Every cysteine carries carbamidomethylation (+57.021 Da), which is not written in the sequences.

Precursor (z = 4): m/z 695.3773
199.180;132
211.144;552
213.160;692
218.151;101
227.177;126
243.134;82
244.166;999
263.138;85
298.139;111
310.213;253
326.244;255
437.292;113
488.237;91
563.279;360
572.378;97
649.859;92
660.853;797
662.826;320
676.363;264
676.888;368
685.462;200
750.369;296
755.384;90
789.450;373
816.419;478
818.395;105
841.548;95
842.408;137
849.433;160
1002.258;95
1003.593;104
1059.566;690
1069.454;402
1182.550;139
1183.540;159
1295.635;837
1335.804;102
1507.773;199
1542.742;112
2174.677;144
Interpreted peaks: 244.166 y2 +PK; 488.237 y4 +ED; 750.369 y6 +YV; 849.433 y7 +V; 1059.566 y9 +PL; 213.160 b2 +IV; 326.244 b3 +L; 1507.773 b13; 310.213 internal-LVP
First choice: IVLLDESFHPLNELVPLVYVEDPK [90%]
Elemental formula: C131H204N28O38 | Calculated monoisotopic mass: 2777.4891 Da | Bond coverage: 8 of 23 | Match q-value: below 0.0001 | Protein: Alpha-2-macroglobulin (A2M, Q7SIH1) | Observed mass: 2777.480 Da

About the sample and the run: organism=Ovis aries. Recorded for this sample: material: primary lymphatic muscle cells (cultured); medium: DMEM high glucose with 10% fetal bovine serum; pooling: cells pooled from three sheep by leg of origin. Proteins were proteolysed with trypsin. Source instrument: Q Exactive.